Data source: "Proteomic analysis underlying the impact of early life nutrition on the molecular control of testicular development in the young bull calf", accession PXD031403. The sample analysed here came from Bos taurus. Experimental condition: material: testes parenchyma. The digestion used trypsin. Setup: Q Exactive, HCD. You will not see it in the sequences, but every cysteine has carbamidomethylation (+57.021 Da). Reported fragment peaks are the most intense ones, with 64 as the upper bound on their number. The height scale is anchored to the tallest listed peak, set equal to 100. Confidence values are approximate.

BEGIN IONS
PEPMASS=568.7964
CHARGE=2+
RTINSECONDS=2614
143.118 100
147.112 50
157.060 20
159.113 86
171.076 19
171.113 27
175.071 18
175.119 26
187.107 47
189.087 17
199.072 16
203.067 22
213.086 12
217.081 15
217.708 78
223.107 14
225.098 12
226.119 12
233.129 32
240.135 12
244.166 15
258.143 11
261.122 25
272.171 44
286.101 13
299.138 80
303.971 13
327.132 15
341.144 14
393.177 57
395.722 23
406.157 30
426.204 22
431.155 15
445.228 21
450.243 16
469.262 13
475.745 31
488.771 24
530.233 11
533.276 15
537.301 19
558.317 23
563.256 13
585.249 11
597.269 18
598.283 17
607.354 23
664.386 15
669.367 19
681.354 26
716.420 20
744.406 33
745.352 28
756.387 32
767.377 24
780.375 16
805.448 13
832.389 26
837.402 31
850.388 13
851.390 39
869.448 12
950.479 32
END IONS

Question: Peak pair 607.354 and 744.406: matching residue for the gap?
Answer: Gap: 137.052 | Match: histidine (H) | Residue mass: 137.059

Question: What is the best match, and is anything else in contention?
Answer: SVIGHLHPYGG, 99%

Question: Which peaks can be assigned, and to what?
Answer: a2 at 159.113, y4 at 393.177, b2 at 187.107, b7 at 744.406, y9 at 950.479, y8 at 837.402, y9++ at 475.745, b6 at 607.354, GHLH internal at 445.228, a7 at 716.420, y7 at 780.375, y5 at 530.233

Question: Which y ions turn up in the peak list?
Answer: y4, y5, y7, y8 and y9.

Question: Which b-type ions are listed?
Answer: b2, b6 and b7.

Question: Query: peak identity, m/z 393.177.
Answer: The signal at m/z 393.177 is annotated y4: the last 4 residues (PYGG), charge 1+.

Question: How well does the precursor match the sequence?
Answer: A theoretical m/z of 568.7960 puts the error at +0.7 ppm.